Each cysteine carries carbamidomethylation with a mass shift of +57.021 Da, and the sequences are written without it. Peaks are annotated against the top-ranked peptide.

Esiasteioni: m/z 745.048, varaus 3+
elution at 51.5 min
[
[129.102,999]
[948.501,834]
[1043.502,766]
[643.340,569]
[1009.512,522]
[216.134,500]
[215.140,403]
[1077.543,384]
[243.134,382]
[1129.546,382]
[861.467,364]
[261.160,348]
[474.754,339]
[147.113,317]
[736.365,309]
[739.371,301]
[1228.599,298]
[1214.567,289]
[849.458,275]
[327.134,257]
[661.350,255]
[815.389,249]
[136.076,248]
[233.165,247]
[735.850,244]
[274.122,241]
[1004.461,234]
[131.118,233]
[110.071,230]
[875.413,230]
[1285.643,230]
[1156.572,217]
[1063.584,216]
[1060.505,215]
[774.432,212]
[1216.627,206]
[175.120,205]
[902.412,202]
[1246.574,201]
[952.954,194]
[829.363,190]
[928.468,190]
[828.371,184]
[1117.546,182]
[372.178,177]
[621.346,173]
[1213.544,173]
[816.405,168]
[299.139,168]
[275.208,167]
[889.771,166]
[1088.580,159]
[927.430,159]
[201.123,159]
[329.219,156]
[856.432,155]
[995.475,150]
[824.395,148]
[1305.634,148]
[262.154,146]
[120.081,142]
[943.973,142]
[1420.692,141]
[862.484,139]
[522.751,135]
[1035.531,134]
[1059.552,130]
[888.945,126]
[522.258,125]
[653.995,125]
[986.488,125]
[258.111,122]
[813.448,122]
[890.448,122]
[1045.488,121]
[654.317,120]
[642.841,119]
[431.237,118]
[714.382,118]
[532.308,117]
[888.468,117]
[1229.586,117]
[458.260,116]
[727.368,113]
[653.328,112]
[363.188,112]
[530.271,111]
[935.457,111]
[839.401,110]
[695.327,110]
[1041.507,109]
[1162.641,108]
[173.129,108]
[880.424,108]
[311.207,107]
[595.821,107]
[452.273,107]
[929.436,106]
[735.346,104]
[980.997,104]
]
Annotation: y1-H2O+ (129.10) | y1+ (147.11) | int(SL-CO) (173.13) | int(SL) (201.12) | int(LE-CO) (215.14) | b2+ (216.13) | int(LE) (243.13) | int(EQ) (258.11) | y2+ (275.21) | b3-H2O+ (311.21) | b3+ (329.22) | y7++ (431.24) | b4+ (458.26) | y8++ (474.75) | b9++ (522.26) | y9-H2O++ (530.27) | y4+ (532.31) | y10++ (595.82) | y5-H2O+ (643.34) | y11++ (653.33) | y5+ (661.35) | b6+ (714.38) | p-NH3+++ (739.37) | y6+ (774.43) | b7+ (813.45) | y14-H2O++ (815.39) | y14++ (824.40) | y7+ (861.47) | b8+ (928.47) | y8+ (948.50) | y16++ (952.95) | y17++ (1009.51) | b9+ (1043.50) | y9-NH3+ (1060.51) | y9+ (1077.54) | b10+ (1156.57) | b11+ (1285.64) | y11+ (1305.63) | y12+ (1420.69)
Possible peptides:
- SKLEQQVDDLESSLEQEKK: very high
Modifications: none; Theoretical neutral mass: 2232.1121 Da; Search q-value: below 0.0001; Neutral mass: 2232.122 Da; Residues whose order the peaks leave open: S1-K2, Q16-E17

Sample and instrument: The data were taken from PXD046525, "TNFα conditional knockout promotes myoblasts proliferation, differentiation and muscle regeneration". The sample comes from Mus musculus. The protease here was trypsin. Fragmentation was carried out by HCD, with Orbitrap Exploris 480 as the instrument.